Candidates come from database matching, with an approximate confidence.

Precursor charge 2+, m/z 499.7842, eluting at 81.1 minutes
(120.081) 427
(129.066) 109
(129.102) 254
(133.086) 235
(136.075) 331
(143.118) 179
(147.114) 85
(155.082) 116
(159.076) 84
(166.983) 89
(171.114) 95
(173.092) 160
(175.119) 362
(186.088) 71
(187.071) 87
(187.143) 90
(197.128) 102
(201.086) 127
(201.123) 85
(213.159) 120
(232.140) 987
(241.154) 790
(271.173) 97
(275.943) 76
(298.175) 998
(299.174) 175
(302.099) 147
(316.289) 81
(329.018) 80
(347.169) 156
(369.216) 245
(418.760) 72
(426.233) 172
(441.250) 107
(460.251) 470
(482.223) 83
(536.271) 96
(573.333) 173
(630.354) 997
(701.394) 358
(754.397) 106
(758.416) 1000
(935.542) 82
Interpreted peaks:
  175.119 y1 +R
  460.251 y4 +GVE
  573.333 y5 +I
  630.354 y6 +G
  758.416 y7 +Q
  241.154 b2 +[Formyl]-VL
  369.216 b3 +Q
  426.233 b4 +G
  213.159 a2
  143.118 internal GI-CO
  171.114 internal GI
  186.088 internal QG
Best hit: [Formyl]-VLQGIGVER, 85%
PTMs: formylation on the N-terminus | Chemical formula: C43H75N13O14 | Theoretical neutral mass: 997.5556 Da | Error: -1.8 ppm | Matched intensity: 43% | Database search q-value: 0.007 | From protein: Large ribosomal subunit protein bL19c (rpl19, A0A7S6UA05) | Protein positions: 73-81 | Precursor neutral mass: 997.554 Da

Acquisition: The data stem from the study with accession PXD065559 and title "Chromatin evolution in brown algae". The sample: organism: Undaria pinnatifida; medium: Provasoli enriched seawater; extract: acid-extracted histones, in-gel trypsin digest; method: Orbitrap Astral, data-dependent acquisition. Enzyme: trypsin. Which fragmentation method? HCD.